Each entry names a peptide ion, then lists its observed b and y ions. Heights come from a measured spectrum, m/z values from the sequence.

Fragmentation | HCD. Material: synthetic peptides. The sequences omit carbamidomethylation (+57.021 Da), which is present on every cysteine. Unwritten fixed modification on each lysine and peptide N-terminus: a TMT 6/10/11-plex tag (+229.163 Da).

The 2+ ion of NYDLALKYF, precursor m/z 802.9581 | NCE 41
344.213=30 <b1>
507.276=11 <b2>
622.303=100 <b3>
638.887=10 <b7++>
686.407=18 <y3>
720.419=4 <b8++>
735.387=42 <b4>
799.492=14 <y4>
806.425=56 <b5>
870.529=12 <y5>
919.509=24 <b6>
983.613=12 <y6>
1098.640=6 <y7>
1261.703=6 <y8>

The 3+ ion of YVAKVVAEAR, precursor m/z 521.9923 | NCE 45
175.119=73 <y1>
246.156=100 <y2>
375.199=3 <y3>
393.234=39 <b1>
446.236=11 <y4>
460.802=55 <b4++>
492.302=25 <b2>
501.319=2 <y7++>
510.336=41 <b5++>
536.837=6 <y8++>
545.304=12 <y5>
559.871=29 <b6++>
563.339=17 <b3>
586.372=7 <y9++>
595.389=14 <b7++>
644.373=11 <y6>
659.910=7 <b8++>
1072.668=4 <y8>
1171.736=3 <y9>

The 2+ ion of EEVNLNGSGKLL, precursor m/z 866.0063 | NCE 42
359.213=52 <b1>
488.255=100 <b2>
587.324=35 <b3>
602.444=8 <y3>
659.465=13 <y4>
701.367=61 <b4>
743.917=10 <b10++>
746.497=7 <y5>
800.459=3 <b11++>
803.519=18 <y6>
814.451=18 <b5>
917.562=14 <y7>
928.494=14 <b6>
985.515=5 <b7>
1030.646=7 <y8>
1072.547=4 <b8>
1129.569=6 <b9>
1144.689=8 <y9>
1243.757=3 <y10>
1372.800=2 <y11>

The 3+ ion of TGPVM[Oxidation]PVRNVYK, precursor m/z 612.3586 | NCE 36
331.218=53 <b1>
376.276=60 <y1>
388.239=51 <b2>
454.779=12 <y5++>
485.292=2 <b3>
504.314=2 <y6++>
539.339=100 <y2>
542.313=14 <b8++>
552.840=58 <y7++>
584.361=88 <b4>
599.334=9 <b9++>
626.358=5 <y8++>
638.407=33 <y3>
648.868=5 <b10++>
724.418=5 <y10++>
730.400=7 <b11++>
731.396=44 <b5>
752.450=53 <y4>
752.929=16 <y11++>

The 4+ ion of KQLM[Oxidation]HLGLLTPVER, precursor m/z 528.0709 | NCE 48
175.119=50 <y1>
250.645=7 <y4++>
294.218=11 <b1++>
304.162=9 <y2>
358.247=66 <b2++>
371.560=4 <b5+++>
403.230=14 <y3>
409.255=1 <b6+++>
414.789=100 <b3++>
428.262=5 <b7+++>
488.307=44 <b4++>
500.283=48 <y4>
556.836=21 <b5++>
587.428=7 <b1>
601.330=15 <y5>
613.378=2 <b6++>
641.889=3 <b7++>
714.414=10 <y6>
715.487=5 <b2>
827.499=3 <y7>
828.571=6 <b3>
884.520=14 <y8>
975.606=2 <b4>
997.604=1 <y9>

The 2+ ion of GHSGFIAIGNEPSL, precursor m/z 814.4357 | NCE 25
219.134=8 <y2>
316.187=100 <y3>
424.251=4 <b2>
445.229=5 <y4>
450.250=25 <b7++>
506.793=12 <b8++>
511.283=2 <b3>
535.303=7 <b9++>
559.272=1 <y5>
568.304=1 <b4>
592.325=10 <b10++>
616.294=8 <y6>
656.846=51 <b11++>
705.372=4 <b12++>
715.372=7 <b5>
729.378=6 <y7>
748.888=10 <b13++>
800.415=5 <y8>
828.457=19 <b6>
899.494=22 <b7>
1012.578=24 <b8>
1069.599=5 <b9>
1183.642=7 <b10>
1312.685=34 <b11>

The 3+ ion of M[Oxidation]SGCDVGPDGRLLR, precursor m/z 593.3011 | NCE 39
175.119=31 <y1>
288.203=3 <y2>
307.708=87 <y5++>
377.206=3 <b1>
401.287=7 <y3>
413.748=5 <y7++>
442.259=14 <y8++>
464.238=2 <b2>
491.793=100 <y9++>
521.259=4 <b3>
549.307=3 <y10++>
614.410=9 <y5>
629.322=1 <y11++>
657.833=17 <y12++>
681.290=2 <b4>
689.308=2 <b11++>
701.349=16 <y13++>
796.317=10 <b5>
826.489=2 <y7>
883.511=2 <y8>